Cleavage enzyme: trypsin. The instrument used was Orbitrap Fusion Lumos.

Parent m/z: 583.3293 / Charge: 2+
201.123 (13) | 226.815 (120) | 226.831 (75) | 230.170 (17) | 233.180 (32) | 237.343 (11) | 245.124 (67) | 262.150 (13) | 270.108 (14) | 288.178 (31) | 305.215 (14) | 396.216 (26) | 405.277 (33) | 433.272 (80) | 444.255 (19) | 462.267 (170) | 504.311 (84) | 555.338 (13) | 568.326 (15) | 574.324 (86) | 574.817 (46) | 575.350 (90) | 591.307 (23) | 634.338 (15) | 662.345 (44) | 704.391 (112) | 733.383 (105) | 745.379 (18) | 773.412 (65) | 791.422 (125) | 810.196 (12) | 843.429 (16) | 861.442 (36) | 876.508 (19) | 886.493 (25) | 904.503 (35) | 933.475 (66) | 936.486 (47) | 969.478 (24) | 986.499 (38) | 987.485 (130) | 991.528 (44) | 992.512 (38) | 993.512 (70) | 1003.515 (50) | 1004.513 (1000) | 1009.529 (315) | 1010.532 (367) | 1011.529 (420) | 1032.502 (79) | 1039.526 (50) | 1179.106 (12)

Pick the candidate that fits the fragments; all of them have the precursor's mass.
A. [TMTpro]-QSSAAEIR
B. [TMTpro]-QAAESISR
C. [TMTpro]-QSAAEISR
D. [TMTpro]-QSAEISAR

B.

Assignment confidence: firm, 99%
Peak labels: 245.124 (y2-NH3), 262.150 (y2), 305.215 (intact tag), 405.277 (a1), 433.272 (b1), 444.255 (y4-H2O), 462.267 (y4), 504.311 (b2), 574.324 (precursor-H2O^2), 574.817 (precursor-NH3^2), 575.350 (b3), 591.307 (y5), 662.345 (y6), 704.391 (b4), 733.383 (y7), 773.412 (b5-H2O), 791.422 (b5), 876.508 (a6), 886.493 (b6-H2O), 904.503 (b6), 991.528 (b7)